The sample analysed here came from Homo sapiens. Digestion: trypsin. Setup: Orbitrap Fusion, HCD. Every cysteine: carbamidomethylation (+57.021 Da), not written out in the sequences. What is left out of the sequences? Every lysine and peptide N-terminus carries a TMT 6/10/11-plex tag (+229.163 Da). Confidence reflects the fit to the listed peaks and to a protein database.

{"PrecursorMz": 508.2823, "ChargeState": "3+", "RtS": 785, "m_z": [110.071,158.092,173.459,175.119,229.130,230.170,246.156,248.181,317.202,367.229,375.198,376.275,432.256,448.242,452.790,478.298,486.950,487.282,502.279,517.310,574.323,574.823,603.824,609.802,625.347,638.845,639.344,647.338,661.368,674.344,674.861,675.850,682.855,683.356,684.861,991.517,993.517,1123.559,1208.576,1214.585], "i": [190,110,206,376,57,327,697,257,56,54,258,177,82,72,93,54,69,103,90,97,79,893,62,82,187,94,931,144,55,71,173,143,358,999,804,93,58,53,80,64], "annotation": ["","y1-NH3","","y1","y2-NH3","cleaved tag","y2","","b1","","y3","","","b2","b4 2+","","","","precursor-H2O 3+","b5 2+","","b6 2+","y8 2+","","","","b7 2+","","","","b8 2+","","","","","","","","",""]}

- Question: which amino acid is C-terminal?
  That is arginine (R).

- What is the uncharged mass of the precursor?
  1521.825 Da, from (m/z − 1.00728) × 3.

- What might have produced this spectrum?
  SMVKEDEAR
P(correct): 99%
Could also be: none found

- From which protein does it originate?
  ADP-ribosylation factor-binding protein GGA3 (GGA3, Q9NZ52), residues 199 to 207.

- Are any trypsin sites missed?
  1, located after K4.